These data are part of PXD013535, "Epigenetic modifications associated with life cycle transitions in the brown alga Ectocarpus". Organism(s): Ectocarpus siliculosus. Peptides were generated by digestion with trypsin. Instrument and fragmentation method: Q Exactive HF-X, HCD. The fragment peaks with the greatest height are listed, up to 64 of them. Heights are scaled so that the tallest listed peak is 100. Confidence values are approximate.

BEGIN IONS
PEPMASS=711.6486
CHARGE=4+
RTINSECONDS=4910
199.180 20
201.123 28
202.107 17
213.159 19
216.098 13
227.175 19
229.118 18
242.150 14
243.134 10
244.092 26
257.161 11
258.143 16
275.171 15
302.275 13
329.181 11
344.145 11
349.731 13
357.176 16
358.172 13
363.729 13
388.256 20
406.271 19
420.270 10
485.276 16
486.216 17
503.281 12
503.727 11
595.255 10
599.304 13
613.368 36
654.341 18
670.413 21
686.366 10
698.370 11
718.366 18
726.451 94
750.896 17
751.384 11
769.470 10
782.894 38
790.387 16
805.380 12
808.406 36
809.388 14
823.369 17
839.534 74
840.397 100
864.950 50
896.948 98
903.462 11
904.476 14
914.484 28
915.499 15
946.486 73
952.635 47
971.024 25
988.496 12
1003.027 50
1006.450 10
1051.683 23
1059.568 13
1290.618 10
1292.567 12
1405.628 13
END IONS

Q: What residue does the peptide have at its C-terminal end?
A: That is lysine (K).

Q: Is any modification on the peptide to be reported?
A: Yes, it bears oxidation on M18.

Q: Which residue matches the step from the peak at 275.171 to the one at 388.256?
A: The step is 113.085; leucine or isoleucine (L/I) has residue mass 113.084 and matches it.

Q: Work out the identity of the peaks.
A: 199.18 = internal-LI-28, 201.12 = internal-LD-28, 213.16 = internal-LV, 216.10 = internal-SQ, 227.18 = internal-LI, 229.12 = internal-LD, 242.15 = internal-QL, 244.09 = internal-QD, 257.16 = y2-18, 258.14 = y2-17, 275.17 = y2, 329.18 = internal-SQL, 357.18 = internal-LQD, 363.73 = b7(2+), 388.26 = y3, 420.27 = b8(2+), 485.28 = y4-18, 486.22 = internal-LDEQ, 503.28 = y4, 613.37 = b6, 654.34 = y10(2+), 718.37 = y11(2+), 726.45 = b7, 750.90 = y12-64(2+), 782.89 = y12(2+), 808.41 = y13-64(2+), 839.53 = b8, 840.40 = y13(2+), 864.95 = y14-64(2+), 896.95 = y14(2+), 914.48 = y15-64(2+), 946.49 = y15(2+), 971.02 = y16-64(2+), 1003.03 = y16(2+), 1051.68 = b10, 1059.57 = y17(2+)

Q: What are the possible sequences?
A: LKGVSQLILVLDEQYRPM(ox)LQDLQK
ID confidence: 0.99

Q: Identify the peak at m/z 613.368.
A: m/z 613.368 is b6: the first 6 residues (LKGVSQ), charge 1+.

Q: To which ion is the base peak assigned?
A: Peak m/z 840.397 -> y13(2+): the last 13 residues (DEQYRPMLQDLQK), charge 2+.